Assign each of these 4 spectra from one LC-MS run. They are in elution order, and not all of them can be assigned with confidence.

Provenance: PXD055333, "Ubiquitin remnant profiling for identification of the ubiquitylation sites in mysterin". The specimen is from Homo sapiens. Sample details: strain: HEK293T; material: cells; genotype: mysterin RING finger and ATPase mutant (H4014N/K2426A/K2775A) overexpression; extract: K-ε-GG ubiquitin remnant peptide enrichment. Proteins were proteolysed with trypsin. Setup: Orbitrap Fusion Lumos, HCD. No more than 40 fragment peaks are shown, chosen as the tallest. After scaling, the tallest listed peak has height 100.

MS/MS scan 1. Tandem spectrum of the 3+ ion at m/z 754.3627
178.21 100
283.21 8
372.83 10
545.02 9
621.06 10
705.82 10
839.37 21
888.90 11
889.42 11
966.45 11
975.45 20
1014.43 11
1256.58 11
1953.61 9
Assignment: ALQATVGNSYK(+114.04)C(+57.02)NAEEHVR, probability 60%
Observed mass: 2260.066 Da
Fragment assignments:
178.21 100 ?
283.21 8 ?
372.83 10 ?
545.02 9 ?
621.06 10 ?
705.82 10 ?
839.37 21 y13^2
888.90 11 y14^2
889.42 11 ?
966.45 11 y16-17^2
975.45 20 ?
1014.43 11 y8
1256.58 11 y9
1953.61 9 ?

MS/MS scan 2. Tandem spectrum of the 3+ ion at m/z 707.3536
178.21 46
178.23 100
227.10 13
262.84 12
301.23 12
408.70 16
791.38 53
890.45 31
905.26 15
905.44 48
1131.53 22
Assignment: KFDEGVASAPEVVDMQK(+114.04)R, probability 60%
Observed mass: 2119.039 Da
Fragment assignments:
178.21 46 ?
178.23 100 ?
227.10 13 internal PE
262.84 12 ?
301.23 12 ?
408.70 16 b8-18^2
791.38 53 y5
890.45 31 y6
905.26 15 ?
905.44 48 b9
1131.53 22 b11

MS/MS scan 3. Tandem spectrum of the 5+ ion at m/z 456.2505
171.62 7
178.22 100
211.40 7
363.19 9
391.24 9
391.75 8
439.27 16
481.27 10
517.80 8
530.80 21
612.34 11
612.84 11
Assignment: LTLHGLQQYYVK(+114.04)LKDSEK, probability 40%; LTLHGLQQYYVKLK(+114.04)DSEK, probability 20%
The site of the modification is ambiguous.
Observed mass: 2276.216 Da
Fragment assignments (top candidate):
171.62 7 ?
178.22 100 ?
211.40 7 ?
363.19 9 y3
391.24 9 ?
391.75 8 ?
439.27 16 ?
481.27 10 y7^2
517.80 8 ?
530.80 21 y8^2
612.34 11 y9^2
612.84 11 y9^2 13C

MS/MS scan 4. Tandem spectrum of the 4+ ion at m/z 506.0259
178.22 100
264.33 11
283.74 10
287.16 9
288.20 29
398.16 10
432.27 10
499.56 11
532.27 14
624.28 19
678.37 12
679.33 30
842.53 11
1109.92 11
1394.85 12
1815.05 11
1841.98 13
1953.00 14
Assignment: GKTPALK(+114.04)YQQLFEDIR, probability 30%; GK(+114.04)TPALKYQQLFEDIR, probability 30%
The site of the modification is ambiguous.
Observed mass: 2020.074 Da
Fragment assignments (top candidate):
178.22 100 ?
264.33 11 ?
283.74 10 ?
287.16 9 ?
288.20 29 y2
398.16 10 ?
432.27 10 ?
499.56 11 ?
532.27 14 y4
624.28 19 ?
678.37 12 ?
679.33 30 y5
842.53 11 ?
1109.92 11 ?
1394.85 12 ?
1815.05 11 ?
1841.98 13 ?
1953.00 14 ?